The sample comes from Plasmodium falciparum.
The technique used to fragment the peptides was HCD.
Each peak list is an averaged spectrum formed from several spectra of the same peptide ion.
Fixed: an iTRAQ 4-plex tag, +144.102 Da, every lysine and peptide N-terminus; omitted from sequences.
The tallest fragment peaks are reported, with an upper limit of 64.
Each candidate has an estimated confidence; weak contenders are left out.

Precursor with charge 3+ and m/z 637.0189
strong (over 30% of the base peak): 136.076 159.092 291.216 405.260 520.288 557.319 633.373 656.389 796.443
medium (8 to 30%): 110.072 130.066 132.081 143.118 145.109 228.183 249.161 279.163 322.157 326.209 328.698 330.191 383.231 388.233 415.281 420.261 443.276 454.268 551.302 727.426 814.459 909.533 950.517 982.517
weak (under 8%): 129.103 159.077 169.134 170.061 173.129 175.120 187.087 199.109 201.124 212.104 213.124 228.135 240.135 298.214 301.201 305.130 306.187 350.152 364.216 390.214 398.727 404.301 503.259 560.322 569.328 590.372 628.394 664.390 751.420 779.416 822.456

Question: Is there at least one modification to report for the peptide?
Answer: No modification to report.

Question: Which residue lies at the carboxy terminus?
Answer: K, lysine.

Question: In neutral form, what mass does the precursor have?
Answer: 1908.035 Da, i.e. (m/z − 1.00728) × 3.

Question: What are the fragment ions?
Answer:
291.216 → y(1) +K
405.260 → y(2) +N
520.288 → y(3) +D
633.373 → y(4) +L
796.443 → y(5) +Y
982.517 → y(6) +W
330.191 → b(2) +AN
443.276 → b(3) +I
557.319 → b(4) +N
656.389 → b(5) +V
727.426 → b(6) +A
814.459 → b(7) +S
388.233 → y(2)-NH3
503.259 → y(3)-NH3
779.416 → y(5)-NH3
909.533 → b(8)-H2O
415.281 → a(3)
628.394 → a(5)
159.077 → internal AS
173.129 → internal SI-CO
201.124 → internal SI
228.135 → internal NI
322.157 → internal WY-CO
350.152 → internal WY
136.076 → imm Y
159.092 → imm W
145.109 → tag ion

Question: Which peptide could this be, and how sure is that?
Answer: ANINVASIWYLDNK
Estimated confidence: 99%